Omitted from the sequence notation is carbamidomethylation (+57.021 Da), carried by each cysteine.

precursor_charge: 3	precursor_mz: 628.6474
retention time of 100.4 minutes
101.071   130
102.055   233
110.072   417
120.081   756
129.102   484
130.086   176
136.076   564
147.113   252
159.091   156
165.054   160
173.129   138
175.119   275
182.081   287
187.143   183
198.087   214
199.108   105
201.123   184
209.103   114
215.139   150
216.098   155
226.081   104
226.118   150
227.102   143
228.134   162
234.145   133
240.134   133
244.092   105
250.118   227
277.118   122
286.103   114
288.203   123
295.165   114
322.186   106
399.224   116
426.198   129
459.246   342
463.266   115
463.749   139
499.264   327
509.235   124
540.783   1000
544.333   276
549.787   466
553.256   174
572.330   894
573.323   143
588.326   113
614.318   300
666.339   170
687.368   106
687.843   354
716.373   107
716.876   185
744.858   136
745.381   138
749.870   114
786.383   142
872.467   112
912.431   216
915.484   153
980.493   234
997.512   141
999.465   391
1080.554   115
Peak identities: {"182.08": "y1", "295.17": "y2", "209.10": "b2", "322.19": "b3", "459.25": "b4", "572.33": "b5", "399.22": "b7++", "463.75": "b8++", "997.51": "b9", "499.26": "b9++", "549.79": "b10++", "687.84": "b12++", "744.86": "b13++", "980.49": "b9-NH3", "1080.55": "b10-H2O", "540.78": "b10-H2O++", "614.32": "b11-H2O++", "786.38": "b14-H2O++", "544.33": "a5", "187.14": "int(TL-CO)", "198.09": "int(NT-H2O)", "215.14": "int(TL)", "216.10": "int(NT)", "226.08": "int(EN-H2O)", "226.12": "int(PQ)", "244.09": "int(EN)", "277.12": "int(FE)", "426.20": "int(PQEA)", "101.07": "Imm-Q", "102.06": "Imm-E", "110.07": "Imm-H", "120.08": "Imm-F", "136.08": "Imm-Y"}
First choice: HALHIPQEATFENTLY [99%]
Elemental formula: C86H126N22O26
Calculated monoisotopic mass: 1882.9214 Da
Error: -0.5 ppm
Bonds covered: 12 of 15
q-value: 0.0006
From protein: Macrophage mannose receptor 1 (Mrc1, Q61830)
Protein positions: 1414-1429
Residues whose order the peaks leave open: H1-A2, P6-Q7, F11-E12

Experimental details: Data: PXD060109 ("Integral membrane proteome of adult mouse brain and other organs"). Species of origin: Mus musculus. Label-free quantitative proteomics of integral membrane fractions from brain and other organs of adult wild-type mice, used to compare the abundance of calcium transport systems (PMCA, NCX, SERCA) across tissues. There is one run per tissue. Experimental condition: genotype: wild type; material: spleen; extract: integral membrane fraction (carbonate-extracted); time: adult. The protein sample was treated with trypsin for digestion.